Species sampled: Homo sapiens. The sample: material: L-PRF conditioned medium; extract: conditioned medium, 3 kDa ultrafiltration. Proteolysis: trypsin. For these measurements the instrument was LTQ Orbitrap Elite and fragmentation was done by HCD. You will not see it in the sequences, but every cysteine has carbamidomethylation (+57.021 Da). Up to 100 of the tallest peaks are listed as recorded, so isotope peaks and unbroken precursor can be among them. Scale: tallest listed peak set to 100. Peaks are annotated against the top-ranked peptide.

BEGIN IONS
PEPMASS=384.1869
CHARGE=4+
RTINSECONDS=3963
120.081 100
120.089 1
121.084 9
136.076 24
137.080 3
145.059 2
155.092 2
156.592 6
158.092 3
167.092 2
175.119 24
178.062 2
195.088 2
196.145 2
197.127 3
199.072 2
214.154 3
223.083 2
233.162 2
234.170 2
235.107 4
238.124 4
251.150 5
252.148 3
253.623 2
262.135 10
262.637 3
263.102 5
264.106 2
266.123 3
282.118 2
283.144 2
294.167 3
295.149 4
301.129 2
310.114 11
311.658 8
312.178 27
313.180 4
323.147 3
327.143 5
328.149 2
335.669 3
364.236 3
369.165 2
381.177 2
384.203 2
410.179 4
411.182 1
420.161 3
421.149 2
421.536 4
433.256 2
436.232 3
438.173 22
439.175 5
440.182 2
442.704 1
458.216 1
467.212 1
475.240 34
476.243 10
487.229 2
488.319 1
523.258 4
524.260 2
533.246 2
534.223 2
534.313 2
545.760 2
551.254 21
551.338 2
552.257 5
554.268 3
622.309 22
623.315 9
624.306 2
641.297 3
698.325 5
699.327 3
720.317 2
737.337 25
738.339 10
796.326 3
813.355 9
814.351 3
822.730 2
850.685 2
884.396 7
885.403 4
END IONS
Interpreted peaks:
- y1 +R, 175.119
- y2 +H, 312.178
- y2++, 156.592
- y3 +Y, 475.240
- y3++, 238.124
- y4 +F, 622.309
- y4++, 311.658
- y5 +D, 737.337
- y6 +F, 884.396
- y6++, 442.704
- y9+++ +HQL, 421.536
- y1-NH3, 158.092
- y2-H2O, 294.167
- y2-NH3, 295.149
- y3-NH3, 458.216
- y5-NH3, 720.317
- y8-H2O++, 554.268
- internal-GH-CO, 167.092
- internal-GH, 195.088
- internal-FD-CO, 235.107
- internal-FD, 263.102
- internal-HQ, 266.123
- internal-YH, 301.129
- internal-DGH, 310.114
- internal-GHQ, 323.147
- internal-GHQL, 436.232
- internal-DGHQ, 438.173
- internal-LFDF, 523.258
- immonium F, 120.081
- immonium Y, 136.076
- immonium F iso1, 121.084
- immonium Y iso1, 137.080
- internal-FD iso1, 264.106
- y2 iso1, 313.180
- internal-DGHQ iso1, 439.175
- internal-DGHQ iso2, 440.182
- y3 iso1, 476.243
- internal-LFDF iso1, 524.260
- y4 iso1, 623.315
- y5 iso1, 738.339
- y6 iso1, 885.403
Potential peptides:
1. VDGHQLFDFYHR: confident, 99%
Modified residues: none | Elemental formula: C71H96N20O19 | Share of listed intensity explained: 74% | Backbone bonds with an ion: 7 of 11 | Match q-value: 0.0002 | Species: Homo sapiens | Precursor neutral mass: 1532.718 Da | Order not fixed by the main ion series: V1-G3, H4-L6